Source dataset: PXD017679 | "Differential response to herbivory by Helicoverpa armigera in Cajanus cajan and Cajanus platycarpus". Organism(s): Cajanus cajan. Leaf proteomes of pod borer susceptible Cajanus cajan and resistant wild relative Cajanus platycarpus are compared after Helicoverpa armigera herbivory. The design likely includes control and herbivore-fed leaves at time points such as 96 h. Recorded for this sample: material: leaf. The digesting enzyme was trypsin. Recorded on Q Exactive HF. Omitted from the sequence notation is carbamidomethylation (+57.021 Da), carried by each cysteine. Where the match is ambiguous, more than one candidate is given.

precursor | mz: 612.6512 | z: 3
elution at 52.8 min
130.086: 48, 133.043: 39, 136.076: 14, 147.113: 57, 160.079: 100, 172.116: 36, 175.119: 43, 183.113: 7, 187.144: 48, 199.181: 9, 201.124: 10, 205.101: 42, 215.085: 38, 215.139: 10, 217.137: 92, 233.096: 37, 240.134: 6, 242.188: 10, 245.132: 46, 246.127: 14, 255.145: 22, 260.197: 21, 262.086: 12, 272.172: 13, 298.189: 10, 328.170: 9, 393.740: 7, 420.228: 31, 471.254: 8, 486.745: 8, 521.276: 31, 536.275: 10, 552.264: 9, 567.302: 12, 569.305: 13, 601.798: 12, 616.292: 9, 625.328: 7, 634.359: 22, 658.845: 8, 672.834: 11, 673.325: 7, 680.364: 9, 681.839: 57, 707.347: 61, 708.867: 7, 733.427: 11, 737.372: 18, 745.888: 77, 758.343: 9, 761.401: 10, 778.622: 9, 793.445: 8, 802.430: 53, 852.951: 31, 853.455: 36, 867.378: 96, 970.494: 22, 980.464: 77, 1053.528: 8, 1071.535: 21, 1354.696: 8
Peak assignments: y12++ 745.888; y11++ 681.839; y1 147.113; y13++ 802.430; int TL-CO 187.144; y1-NH3 130.086; a2 205.101; Imm-C(cam) 133.043; b2-H2O 215.085; b2 233.096; y14++ isotope 853.455; y14++ 852.951; y3 420.228; y4 521.276; y5 634.359; y2 260.197; y12-NH3++ 737.372; int TC 262.086; b10++ 601.798; y9++ 567.302; y6 733.427; y11-H2O++ 672.834; int TL 215.139; y2-H2O 242.188; b3-H2O 328.170; b9++ 552.264; int LKND 471.254; b12++ 708.867; y11-NH3++ 673.325
Peptide call: MTLKNDRDEVLTCIK [firm]
Molecular formula: C76H134N22O26S2
Monoisotopic mass: 1834.9281 Da
Intensity explained: 49%
Cleavages seen: 11 of 14
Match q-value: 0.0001
Residues whose order the peaks leave open: N5-D6, R7-E9